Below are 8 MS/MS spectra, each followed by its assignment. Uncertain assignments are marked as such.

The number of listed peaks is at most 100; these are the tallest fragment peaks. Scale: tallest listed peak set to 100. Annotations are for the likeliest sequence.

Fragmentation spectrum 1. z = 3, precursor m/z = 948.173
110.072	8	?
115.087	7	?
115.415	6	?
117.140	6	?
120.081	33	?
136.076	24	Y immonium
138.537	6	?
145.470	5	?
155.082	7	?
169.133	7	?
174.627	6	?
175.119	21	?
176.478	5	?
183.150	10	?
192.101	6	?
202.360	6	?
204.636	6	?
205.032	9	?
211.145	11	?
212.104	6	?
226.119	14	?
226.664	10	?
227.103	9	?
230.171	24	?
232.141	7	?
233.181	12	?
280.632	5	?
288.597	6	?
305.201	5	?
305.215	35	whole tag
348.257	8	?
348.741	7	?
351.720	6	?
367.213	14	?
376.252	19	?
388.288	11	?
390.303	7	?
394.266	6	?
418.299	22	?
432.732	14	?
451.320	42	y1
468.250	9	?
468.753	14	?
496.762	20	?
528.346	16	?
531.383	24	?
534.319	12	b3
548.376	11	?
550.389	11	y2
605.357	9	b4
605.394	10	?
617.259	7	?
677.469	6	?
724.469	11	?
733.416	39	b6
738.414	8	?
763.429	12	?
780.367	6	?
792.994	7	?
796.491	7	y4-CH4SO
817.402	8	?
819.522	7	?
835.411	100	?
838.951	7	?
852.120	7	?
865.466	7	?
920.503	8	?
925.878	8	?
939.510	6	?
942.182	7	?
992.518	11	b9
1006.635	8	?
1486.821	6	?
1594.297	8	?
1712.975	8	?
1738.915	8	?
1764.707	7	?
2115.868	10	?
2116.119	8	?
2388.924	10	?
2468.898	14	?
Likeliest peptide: [TMTpro]-SAAAGAMAGVMGAYLGSPIYM[Oxidation]VK[TMTpro] picked at isotope +2
Posterior probability: 60%
Competing matches: [TMTpro]-SAAAGAMAGVM[Oxidation]GAYLGSPIYMVK[TMTpro] picked at isotope +2 (30%)
Localization is not certain.
Organism: Homo sapiens

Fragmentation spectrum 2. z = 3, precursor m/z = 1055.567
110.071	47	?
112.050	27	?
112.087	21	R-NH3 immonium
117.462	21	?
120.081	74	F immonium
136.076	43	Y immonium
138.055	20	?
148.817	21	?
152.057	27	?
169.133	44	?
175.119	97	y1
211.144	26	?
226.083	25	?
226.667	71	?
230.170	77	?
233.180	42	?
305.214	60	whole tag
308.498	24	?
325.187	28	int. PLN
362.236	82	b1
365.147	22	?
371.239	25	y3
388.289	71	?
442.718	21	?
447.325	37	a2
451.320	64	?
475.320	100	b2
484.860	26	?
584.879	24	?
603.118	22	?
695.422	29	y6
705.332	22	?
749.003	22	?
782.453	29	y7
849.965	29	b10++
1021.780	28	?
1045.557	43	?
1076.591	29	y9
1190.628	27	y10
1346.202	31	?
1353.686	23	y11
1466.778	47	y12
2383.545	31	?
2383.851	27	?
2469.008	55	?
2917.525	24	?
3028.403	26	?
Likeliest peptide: [TMTpro]-GLPYK[TMTpro]ATEN[Deamidated]DIYNFFSPLNPVR
Posterior probability: 85%
Calculated monoisotopic mass: 3163.6839 Da
Matched intensity: 43%
Bonds covered: 10 of 21
Organism: Homo sapiens

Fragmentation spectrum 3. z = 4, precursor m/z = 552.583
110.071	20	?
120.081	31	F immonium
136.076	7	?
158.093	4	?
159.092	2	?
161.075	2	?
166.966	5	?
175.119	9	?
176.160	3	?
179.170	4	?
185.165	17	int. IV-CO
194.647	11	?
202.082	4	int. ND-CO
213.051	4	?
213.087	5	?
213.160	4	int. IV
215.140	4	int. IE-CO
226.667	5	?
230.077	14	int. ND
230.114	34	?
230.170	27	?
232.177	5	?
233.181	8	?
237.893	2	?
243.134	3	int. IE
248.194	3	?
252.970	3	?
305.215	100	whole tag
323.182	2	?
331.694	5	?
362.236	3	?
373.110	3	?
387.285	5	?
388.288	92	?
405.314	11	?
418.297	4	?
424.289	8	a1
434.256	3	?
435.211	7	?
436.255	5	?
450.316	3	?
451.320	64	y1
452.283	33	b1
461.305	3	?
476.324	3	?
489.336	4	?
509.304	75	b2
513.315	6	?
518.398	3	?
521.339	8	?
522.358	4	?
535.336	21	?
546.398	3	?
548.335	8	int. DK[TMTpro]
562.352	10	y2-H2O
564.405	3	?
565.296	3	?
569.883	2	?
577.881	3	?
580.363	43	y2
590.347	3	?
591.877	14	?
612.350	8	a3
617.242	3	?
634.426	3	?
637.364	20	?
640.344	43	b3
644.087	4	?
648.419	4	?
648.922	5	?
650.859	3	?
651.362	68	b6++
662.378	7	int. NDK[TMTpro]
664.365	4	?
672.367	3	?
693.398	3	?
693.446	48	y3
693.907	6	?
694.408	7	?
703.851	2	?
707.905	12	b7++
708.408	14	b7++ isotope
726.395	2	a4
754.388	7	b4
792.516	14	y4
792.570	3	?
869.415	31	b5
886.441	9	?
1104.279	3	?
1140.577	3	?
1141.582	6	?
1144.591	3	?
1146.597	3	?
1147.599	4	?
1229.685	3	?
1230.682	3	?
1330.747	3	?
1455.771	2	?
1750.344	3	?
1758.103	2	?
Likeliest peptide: [TMTpro]-FGMNDK[TMTpro]IVIEK[TMTpro] picked at isotope +1
Posterior probability: 99%
Calculated monoisotopic mass: 2205.3013 Da
Matched intensity: 57%
Bonds covered: 10 of 10
Organism: Homo sapiens

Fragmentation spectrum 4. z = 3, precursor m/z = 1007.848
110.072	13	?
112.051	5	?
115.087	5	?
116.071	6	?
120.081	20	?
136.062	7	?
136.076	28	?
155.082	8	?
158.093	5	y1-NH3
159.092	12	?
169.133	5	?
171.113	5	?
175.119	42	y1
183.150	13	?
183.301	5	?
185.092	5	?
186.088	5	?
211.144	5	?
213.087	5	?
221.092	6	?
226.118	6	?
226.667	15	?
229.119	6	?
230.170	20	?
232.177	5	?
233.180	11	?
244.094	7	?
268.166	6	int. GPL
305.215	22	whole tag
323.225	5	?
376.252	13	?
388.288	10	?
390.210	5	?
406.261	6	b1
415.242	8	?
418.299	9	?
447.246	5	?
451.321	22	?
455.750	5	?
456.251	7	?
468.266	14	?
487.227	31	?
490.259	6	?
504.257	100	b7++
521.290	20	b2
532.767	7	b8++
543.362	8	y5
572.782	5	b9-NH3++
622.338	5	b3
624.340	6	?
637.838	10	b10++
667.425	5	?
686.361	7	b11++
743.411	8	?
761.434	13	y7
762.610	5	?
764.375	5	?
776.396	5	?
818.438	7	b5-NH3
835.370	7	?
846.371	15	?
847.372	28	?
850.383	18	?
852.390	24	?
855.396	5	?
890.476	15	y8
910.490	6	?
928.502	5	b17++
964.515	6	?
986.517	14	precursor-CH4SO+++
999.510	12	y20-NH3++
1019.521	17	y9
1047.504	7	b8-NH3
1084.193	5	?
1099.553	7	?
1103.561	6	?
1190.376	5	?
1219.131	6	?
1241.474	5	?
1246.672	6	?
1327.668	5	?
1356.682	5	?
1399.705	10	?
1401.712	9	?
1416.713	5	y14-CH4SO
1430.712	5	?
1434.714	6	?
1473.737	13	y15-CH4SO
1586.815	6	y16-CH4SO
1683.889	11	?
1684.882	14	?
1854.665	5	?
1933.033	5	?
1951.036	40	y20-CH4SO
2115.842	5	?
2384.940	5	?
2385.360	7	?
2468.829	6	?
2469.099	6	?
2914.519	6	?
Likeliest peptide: [TMTpro]-TDTGRGN[Deamidated]GPLPLGGSGLM[Oxidation]EEMSALLAR
Posterior probability: 95%
Calculated monoisotopic mass: 3020.5232 Da
Matched intensity: 38%
Bonds covered: 13 of 26
Organism: Homo sapiens

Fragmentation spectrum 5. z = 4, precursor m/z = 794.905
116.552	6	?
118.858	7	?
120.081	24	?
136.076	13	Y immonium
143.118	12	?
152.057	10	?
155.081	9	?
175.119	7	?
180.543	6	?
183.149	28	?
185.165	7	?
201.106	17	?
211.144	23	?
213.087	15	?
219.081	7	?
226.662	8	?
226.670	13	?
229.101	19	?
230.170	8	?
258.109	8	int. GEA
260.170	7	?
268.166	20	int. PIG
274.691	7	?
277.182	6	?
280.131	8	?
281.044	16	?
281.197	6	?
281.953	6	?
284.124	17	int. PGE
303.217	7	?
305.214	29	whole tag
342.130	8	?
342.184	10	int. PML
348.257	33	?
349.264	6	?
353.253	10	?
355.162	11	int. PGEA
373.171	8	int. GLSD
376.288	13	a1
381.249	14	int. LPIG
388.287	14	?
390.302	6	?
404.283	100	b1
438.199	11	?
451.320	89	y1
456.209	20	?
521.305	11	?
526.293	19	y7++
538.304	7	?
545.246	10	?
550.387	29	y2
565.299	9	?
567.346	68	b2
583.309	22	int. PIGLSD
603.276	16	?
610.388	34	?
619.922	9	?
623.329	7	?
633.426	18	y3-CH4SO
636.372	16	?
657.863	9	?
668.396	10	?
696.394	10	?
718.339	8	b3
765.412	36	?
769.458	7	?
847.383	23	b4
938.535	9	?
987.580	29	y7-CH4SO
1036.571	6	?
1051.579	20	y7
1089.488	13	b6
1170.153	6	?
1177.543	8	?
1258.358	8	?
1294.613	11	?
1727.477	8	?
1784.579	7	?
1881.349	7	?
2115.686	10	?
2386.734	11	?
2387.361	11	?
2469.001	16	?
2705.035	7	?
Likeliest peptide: [TMTpro]-VYC[Trioxidation]ENQPMLPIGLSDIPGEAM[Oxidation]VK[TMTpro]
Posterior probability: 25%
Competing matches: [TMTpro]-VYC[Trioxidation]ENQPMLPIGLSDIP[Oxidation]GEAMVK[TMTpro] (10%)
Localization is not certain.

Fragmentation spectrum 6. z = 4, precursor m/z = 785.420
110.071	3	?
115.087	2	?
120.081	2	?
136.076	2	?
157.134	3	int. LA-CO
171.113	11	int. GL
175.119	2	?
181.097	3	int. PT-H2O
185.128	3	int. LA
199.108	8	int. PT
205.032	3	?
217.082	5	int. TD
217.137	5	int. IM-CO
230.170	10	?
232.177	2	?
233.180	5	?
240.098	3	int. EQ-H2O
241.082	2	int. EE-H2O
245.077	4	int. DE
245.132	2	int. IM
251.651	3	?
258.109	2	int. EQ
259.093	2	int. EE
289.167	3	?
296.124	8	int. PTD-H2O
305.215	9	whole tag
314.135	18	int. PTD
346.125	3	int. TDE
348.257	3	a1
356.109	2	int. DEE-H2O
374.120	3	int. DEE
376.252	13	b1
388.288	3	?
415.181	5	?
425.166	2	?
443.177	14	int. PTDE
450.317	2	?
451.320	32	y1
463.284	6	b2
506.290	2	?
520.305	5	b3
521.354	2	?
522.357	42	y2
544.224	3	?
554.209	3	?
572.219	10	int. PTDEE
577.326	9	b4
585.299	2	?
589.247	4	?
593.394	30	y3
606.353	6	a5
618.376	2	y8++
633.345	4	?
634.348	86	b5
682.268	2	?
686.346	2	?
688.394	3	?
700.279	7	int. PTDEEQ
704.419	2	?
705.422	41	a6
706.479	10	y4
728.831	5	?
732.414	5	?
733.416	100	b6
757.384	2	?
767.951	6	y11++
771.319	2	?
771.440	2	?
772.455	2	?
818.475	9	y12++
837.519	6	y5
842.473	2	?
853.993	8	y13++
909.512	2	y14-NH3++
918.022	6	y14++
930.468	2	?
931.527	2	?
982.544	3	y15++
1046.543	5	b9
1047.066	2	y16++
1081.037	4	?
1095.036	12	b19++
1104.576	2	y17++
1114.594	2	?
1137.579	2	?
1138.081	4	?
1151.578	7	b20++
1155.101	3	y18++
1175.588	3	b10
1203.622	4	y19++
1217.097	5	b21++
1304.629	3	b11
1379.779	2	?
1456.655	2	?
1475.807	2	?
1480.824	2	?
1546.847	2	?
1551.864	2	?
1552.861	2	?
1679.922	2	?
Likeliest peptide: [TMTpro]-ASGGGVPTDEEQATGLEREIMLAAK[TMTpro]
Posterior probability: 99%
Calculated monoisotopic mass: 3137.6524 Da
Matched intensity: 82%
Bonds covered: 21 of 24
Organism: Homo sapiens
Specificity: one end was not made by the enzyme

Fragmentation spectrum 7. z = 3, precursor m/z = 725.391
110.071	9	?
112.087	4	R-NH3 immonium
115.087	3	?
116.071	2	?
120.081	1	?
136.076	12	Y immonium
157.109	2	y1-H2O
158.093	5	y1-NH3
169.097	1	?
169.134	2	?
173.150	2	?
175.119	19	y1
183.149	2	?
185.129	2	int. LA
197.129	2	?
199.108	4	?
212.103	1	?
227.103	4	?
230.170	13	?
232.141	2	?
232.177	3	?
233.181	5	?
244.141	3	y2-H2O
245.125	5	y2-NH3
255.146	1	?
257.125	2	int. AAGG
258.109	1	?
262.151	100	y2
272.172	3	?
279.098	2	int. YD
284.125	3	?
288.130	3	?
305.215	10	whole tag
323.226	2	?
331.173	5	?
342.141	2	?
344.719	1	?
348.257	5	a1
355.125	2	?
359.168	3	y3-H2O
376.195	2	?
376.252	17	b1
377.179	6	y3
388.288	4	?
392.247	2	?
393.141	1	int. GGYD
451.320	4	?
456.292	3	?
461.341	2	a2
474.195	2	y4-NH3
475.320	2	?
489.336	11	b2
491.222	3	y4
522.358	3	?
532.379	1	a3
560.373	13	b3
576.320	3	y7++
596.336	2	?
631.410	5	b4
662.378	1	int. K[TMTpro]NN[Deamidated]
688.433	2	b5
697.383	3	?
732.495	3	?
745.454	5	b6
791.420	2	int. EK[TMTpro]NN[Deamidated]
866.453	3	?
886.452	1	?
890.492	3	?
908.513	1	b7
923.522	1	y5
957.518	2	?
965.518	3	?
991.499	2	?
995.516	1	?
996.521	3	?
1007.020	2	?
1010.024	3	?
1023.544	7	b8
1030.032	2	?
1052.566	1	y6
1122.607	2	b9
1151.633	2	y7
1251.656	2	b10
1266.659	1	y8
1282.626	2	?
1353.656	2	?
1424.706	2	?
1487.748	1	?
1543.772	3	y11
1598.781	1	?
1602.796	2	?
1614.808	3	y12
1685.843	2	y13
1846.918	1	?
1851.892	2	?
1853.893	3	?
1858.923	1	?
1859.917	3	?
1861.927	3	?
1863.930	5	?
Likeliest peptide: [TMTpro]-ALAAGGYDVEK[TMTpro]NN[Deamidated]SR
Posterior probability: 98%
Calculated monoisotopic mass: 2173.1624 Da
Matched intensity: 63%
Bonds covered: 14 of 14
Organism: Homo sapiens

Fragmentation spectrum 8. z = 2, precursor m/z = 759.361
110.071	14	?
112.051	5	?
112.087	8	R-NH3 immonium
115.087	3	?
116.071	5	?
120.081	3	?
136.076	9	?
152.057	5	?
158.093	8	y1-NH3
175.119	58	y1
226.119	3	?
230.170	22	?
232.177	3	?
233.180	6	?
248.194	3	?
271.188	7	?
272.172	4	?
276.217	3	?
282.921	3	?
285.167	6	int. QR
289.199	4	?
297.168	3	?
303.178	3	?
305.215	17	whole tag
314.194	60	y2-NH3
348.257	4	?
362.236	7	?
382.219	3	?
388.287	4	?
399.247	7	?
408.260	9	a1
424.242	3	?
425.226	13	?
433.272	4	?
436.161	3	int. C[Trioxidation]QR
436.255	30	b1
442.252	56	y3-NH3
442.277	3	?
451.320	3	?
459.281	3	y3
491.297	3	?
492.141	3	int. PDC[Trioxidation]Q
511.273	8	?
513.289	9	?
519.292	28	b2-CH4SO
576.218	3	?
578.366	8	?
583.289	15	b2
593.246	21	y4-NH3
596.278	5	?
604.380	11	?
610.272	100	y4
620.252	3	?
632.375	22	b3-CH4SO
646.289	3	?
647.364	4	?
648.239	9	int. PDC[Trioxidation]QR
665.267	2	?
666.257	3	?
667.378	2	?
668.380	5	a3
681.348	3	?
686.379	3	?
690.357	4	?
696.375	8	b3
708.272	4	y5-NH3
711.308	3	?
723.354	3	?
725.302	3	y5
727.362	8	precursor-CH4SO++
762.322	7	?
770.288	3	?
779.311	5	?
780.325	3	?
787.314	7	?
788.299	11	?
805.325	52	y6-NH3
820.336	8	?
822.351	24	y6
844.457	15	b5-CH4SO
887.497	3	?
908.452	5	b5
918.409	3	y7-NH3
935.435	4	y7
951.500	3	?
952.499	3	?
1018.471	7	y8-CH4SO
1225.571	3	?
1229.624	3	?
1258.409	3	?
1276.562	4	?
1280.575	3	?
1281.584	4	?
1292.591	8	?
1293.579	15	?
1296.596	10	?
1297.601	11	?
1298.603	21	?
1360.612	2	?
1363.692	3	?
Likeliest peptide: [TMTpro]-MM[Oxidation]IPDC[Trioxidation]QRR
Posterior probability: 85%
Calculated monoisotopic mass: 1516.7121 Da
Matched intensity: 61%
Bonds covered: 7 of 8
Organism: Homo sapiens

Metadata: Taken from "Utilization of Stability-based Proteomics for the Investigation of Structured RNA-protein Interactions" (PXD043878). The biological material was derived from Homo sapiens. Conditions of this sample: strain: LNCaP; material: nuclear lysate. Peptides were generated by digestion with trypsin. Run on Orbitrap Exploris 480, fragmented with HCD.